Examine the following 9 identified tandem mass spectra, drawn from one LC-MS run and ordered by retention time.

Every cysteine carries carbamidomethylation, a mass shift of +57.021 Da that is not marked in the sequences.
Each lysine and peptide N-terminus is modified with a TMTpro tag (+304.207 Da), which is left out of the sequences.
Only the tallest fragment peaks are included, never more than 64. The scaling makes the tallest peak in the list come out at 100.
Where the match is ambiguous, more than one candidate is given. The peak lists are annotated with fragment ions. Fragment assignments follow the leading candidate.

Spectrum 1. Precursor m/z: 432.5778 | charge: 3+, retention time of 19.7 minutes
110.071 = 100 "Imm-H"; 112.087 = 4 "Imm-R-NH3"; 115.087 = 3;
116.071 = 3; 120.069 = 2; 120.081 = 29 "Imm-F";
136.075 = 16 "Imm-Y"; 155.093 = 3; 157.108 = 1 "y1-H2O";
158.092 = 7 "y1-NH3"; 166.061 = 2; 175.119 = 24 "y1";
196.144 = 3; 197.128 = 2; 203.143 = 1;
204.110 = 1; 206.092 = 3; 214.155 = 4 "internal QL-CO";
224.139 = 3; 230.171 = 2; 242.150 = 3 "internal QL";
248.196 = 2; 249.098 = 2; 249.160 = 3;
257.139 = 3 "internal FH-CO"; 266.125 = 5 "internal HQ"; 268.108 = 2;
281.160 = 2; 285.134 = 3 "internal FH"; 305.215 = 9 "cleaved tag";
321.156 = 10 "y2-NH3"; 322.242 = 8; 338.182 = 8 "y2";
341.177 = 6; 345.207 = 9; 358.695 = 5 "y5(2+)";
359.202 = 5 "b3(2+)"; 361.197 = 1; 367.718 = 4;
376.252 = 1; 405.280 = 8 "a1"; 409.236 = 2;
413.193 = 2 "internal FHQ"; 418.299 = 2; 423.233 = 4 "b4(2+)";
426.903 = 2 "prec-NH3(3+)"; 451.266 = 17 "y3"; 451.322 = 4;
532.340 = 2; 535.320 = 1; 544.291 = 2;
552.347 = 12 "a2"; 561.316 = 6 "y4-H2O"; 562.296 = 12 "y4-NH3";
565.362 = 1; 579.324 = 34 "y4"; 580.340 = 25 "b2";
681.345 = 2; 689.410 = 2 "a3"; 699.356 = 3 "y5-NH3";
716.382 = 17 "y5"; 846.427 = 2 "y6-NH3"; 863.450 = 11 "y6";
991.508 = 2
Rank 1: QFHQLYR (confident)

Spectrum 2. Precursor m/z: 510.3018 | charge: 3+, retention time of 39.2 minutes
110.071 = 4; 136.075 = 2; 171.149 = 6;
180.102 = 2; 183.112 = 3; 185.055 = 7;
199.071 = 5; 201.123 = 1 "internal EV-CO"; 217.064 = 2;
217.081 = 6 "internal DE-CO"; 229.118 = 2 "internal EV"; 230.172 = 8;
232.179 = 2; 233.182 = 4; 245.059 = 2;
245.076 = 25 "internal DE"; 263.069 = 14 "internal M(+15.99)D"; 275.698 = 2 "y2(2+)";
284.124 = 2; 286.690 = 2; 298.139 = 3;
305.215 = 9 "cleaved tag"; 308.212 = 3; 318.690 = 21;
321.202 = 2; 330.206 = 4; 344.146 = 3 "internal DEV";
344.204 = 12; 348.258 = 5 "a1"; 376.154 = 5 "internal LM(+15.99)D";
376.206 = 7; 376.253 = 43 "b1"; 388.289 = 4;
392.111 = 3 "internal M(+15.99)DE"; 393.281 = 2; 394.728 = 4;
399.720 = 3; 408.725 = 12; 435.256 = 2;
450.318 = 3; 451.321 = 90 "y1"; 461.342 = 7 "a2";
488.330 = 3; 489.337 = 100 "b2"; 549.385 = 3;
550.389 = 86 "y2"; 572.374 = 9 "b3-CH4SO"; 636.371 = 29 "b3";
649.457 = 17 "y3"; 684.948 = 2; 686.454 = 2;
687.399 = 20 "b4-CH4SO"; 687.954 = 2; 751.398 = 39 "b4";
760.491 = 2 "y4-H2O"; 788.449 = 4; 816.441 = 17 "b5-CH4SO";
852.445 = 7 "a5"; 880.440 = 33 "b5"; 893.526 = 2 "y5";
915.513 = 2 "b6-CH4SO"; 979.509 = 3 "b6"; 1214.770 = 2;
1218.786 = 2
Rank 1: ALM(+15.99)DEVVK (confident)

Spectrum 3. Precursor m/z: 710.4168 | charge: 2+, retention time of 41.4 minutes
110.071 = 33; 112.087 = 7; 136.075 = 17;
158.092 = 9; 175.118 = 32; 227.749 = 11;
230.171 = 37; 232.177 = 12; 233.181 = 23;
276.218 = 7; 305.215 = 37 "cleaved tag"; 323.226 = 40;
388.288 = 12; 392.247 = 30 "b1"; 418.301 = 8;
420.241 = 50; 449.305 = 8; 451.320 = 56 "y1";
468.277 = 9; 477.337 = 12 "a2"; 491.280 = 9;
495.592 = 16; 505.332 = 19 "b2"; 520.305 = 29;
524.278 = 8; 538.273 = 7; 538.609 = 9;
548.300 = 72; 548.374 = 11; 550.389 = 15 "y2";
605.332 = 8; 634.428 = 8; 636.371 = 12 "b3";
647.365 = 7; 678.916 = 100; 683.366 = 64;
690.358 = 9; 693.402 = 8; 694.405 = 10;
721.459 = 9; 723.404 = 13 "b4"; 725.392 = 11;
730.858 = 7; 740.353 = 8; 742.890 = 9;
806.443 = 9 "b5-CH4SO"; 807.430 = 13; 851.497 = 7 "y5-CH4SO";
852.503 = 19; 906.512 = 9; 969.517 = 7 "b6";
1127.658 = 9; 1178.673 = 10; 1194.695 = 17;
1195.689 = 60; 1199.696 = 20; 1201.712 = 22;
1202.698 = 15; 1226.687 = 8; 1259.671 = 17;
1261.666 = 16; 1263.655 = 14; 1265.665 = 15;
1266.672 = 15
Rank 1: SIMSM(+15.99)VK (fairly confident)

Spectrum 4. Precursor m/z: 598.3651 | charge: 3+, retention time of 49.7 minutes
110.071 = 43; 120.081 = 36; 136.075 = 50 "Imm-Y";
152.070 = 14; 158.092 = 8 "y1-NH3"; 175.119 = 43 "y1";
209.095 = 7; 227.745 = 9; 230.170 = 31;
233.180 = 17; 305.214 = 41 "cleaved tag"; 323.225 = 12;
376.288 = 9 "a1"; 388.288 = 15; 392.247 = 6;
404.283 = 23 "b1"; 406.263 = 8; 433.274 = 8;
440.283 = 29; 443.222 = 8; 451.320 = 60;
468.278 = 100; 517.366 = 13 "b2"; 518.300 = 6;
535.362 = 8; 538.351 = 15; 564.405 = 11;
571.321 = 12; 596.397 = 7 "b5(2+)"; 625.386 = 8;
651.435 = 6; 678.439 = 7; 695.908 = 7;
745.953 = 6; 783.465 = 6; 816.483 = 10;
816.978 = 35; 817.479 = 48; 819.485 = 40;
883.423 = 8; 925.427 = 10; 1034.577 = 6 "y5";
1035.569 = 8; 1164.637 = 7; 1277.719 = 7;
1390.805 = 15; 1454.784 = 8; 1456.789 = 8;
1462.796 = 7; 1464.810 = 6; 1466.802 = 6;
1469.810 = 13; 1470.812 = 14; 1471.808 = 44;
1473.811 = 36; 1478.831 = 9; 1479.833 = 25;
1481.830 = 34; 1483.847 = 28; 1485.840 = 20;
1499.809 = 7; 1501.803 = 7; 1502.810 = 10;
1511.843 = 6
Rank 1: VIIEKYYTR (fairly confident)

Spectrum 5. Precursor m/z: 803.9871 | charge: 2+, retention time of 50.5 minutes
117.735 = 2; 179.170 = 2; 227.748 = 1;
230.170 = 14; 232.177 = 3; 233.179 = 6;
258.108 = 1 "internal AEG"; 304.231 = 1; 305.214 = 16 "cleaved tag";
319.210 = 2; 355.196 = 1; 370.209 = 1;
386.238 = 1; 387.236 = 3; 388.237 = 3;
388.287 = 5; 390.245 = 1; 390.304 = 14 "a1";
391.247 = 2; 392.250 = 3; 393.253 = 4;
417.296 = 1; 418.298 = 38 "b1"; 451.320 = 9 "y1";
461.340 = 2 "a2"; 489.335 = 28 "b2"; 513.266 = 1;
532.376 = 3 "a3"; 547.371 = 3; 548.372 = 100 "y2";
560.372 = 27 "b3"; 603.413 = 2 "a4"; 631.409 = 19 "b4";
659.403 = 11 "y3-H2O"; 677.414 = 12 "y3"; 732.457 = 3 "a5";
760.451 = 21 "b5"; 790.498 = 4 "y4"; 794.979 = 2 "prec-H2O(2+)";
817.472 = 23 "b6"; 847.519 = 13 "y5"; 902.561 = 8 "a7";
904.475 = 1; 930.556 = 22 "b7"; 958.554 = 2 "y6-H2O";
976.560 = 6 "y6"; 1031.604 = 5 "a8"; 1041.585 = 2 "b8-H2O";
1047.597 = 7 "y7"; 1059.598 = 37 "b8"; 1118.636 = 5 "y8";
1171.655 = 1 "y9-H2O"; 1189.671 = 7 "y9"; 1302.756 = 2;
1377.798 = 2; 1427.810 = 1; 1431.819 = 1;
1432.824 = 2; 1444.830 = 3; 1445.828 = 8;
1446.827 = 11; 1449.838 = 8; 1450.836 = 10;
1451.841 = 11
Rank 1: LAAAEGLEPK (confident)

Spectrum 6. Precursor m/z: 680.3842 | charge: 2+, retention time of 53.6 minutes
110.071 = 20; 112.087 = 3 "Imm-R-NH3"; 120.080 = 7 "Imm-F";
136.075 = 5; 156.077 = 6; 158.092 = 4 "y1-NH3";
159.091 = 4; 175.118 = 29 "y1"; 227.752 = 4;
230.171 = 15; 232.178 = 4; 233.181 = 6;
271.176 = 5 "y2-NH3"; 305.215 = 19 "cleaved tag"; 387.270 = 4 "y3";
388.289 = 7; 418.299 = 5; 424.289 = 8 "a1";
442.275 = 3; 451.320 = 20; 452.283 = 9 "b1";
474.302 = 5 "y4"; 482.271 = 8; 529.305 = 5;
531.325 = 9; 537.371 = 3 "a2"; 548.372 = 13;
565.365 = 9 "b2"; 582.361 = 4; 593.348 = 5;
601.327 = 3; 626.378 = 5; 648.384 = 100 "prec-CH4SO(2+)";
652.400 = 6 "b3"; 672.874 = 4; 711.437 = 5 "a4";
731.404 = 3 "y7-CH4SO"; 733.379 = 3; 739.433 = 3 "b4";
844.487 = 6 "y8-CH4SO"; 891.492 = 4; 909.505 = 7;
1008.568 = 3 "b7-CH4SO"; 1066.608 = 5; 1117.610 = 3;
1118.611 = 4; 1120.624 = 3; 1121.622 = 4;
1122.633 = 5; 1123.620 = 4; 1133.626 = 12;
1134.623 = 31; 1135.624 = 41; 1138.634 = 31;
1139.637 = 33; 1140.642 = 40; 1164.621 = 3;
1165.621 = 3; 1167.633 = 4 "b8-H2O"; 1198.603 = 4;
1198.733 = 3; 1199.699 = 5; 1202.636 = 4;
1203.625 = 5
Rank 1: FLSSM(+15.99)SVLR (fairly confident)

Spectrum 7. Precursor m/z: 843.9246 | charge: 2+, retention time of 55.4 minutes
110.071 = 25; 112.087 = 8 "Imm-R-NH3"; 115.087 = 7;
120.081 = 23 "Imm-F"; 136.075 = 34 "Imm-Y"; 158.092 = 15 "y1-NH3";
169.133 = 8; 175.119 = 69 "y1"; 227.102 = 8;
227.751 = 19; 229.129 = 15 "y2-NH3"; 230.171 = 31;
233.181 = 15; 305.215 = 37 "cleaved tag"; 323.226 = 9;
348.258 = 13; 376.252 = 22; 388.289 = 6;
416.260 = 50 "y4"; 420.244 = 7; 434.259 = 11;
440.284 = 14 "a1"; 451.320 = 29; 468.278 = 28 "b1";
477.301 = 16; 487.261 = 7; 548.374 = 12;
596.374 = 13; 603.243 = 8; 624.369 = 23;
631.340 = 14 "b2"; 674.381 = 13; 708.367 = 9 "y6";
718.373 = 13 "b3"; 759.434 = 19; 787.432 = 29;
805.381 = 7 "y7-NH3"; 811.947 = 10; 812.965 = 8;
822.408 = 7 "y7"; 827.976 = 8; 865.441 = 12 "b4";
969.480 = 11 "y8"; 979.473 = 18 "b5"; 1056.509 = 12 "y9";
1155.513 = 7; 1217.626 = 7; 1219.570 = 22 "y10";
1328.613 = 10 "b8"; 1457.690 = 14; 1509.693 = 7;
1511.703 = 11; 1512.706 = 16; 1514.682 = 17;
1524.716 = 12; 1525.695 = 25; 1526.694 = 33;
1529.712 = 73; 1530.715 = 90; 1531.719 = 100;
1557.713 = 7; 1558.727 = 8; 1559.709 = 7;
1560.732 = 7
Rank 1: YYSFNYEGIAR (confident)

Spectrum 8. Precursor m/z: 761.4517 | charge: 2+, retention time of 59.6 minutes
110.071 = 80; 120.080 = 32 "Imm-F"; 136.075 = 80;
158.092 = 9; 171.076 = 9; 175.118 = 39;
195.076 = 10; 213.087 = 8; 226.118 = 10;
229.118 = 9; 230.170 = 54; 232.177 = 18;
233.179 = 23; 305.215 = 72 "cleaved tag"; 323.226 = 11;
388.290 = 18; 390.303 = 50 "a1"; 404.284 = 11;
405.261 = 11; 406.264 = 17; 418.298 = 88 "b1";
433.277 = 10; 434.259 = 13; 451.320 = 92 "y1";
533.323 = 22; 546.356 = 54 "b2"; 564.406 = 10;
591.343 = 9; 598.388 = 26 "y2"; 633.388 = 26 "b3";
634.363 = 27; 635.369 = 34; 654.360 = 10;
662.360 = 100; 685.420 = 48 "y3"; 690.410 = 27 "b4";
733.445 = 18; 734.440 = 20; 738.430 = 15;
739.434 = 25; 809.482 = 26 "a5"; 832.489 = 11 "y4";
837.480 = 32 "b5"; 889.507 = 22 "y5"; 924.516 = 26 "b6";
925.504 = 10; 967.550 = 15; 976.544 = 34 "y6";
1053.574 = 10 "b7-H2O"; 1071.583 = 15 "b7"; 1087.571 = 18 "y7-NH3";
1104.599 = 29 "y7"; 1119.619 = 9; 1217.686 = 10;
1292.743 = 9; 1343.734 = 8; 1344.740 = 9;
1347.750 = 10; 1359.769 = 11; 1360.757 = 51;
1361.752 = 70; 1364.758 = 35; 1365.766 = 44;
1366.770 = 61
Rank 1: IQSGFSFK (confident)

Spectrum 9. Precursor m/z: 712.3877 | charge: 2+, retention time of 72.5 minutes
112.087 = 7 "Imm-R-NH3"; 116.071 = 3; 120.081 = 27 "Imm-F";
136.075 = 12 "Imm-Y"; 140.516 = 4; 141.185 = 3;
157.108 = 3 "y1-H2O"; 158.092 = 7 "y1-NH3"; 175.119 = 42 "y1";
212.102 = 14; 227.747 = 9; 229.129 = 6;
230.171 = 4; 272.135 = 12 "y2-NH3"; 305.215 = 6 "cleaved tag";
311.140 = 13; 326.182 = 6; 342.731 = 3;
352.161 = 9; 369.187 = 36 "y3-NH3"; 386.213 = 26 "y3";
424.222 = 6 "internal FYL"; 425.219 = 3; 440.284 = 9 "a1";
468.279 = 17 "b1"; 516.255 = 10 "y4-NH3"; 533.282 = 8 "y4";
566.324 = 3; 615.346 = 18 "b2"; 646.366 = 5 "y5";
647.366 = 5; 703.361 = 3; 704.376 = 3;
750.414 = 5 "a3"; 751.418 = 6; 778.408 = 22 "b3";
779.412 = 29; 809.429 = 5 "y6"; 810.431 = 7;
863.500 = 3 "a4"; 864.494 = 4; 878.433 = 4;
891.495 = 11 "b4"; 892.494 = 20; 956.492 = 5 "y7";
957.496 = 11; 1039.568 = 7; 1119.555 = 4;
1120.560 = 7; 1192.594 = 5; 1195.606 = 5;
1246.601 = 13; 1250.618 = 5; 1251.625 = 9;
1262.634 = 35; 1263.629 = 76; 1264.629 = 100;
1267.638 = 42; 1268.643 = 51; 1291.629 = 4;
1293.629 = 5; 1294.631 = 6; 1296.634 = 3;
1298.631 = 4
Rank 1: YFYLFPNR (confident)

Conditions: The specimen is from Homo sapiens. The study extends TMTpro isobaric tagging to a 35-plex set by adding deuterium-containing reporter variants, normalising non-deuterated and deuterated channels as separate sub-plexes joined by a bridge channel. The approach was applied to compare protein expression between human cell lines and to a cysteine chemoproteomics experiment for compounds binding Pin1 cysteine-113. Experimental condition: material: cells. Protease: trypsin. The data were collected using HCD fragmentation.